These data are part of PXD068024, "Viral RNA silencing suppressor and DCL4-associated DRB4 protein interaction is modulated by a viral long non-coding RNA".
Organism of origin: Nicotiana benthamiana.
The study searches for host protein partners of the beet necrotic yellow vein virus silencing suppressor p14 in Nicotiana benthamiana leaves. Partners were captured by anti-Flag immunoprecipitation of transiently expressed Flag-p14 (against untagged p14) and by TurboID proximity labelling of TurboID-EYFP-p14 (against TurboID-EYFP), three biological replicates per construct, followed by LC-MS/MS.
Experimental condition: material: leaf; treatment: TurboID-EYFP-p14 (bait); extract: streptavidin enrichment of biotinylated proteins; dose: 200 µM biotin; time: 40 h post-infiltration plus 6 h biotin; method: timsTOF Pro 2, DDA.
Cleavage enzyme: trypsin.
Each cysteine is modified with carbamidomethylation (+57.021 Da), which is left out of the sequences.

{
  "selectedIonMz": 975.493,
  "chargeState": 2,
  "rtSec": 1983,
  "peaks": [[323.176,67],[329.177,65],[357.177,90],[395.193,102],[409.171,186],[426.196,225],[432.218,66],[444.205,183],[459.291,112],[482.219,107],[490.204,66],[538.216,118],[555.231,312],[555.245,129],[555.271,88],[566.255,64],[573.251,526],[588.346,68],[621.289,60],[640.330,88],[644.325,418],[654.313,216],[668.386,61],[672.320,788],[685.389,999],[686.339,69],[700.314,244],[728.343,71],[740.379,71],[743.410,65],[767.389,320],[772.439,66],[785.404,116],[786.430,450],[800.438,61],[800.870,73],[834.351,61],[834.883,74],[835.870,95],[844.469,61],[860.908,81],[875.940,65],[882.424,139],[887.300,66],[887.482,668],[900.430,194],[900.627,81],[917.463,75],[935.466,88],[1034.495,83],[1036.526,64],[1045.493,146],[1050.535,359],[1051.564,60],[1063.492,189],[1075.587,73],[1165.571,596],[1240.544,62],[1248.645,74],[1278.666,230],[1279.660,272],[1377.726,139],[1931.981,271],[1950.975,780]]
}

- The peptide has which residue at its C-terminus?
  Lysine, written K.

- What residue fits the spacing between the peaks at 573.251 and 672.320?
  The match is valine (V): gap 99.069, residue mass 99.068.

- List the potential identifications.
  SLGADEVLDYTTPEGAALK
Est. probability: 99%

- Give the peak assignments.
  329.177 b4
357.177 int. LGAD
426.196 b5-H2O
444.205 b5
459.291 y5
555.245 b6-H2O
573.251 b6
644.325 a7
654.313 b7-H2O
672.320 b7
685.389 y7
767.389 b8-H2O
785.404 b8
786.430 y8
882.424 b9-H2O
887.482 y9
900.430 b9
1045.493 b10-H2O
1050.535 y10
1063.492 b10
1165.571 y11
1278.666 y12
1279.660 y12 isotope
1377.726 y13

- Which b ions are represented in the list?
  b4, b5, b6, b7, b8, b9 and b10.

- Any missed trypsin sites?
  Count: 0.

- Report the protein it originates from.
  LOW QUALITY PROTEIN: chloroplast envelope quinone oxidoreductase homolog (LOC107815294, A0A1S4C563, Nicotiana tabacum), residues 200 to 218.

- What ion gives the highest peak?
  The peak at m/z 685.389 is y7: the last 7 residues (PEGAALK), charge 1+.